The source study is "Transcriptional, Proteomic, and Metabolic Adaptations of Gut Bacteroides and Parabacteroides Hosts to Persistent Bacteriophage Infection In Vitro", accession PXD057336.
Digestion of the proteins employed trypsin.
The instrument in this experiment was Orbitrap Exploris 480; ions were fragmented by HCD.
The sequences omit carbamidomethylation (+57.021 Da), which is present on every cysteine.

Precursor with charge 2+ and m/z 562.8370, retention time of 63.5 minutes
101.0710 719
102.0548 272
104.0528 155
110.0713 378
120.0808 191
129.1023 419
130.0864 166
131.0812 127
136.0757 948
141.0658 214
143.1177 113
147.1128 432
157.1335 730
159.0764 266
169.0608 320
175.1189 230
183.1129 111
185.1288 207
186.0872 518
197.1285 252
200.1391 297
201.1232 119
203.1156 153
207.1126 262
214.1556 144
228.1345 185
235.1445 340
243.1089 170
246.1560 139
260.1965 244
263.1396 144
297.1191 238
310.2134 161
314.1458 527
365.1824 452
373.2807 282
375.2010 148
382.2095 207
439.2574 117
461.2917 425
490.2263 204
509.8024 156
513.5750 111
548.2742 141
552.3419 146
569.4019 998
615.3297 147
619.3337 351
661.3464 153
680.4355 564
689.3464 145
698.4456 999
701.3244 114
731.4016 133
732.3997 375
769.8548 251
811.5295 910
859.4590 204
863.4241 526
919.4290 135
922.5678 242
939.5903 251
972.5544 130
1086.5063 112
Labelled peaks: 698.4456: y6, 569.4019: y5, 811.5295: y7, 101.0710: Imm-Q, 680.4355: y6-H2O, 314.1458: b3, 186.0872: b2, 147.1128: y1, 461.2917: y8-H2O^2, 129.1023: y1-H2O, 169.0608: b2-NH3, 373.2807: y3, 102.0548: Imm-E, 939.5903: y8, 260.1965: y2, 922.5678: y8-NH3, 297.1191: b3-NH3, 130.0864: y1-NH3, 310.2134: internal PVL, 439.2574: internal IEPV
Putative IDs:
1) ANQIEPVLLK - 0.99
Monoisotopic mass: 1123.6601 Da
Precursor mass error: -0.6 ppm
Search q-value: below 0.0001
Measured neutral mass: 1123.659 Da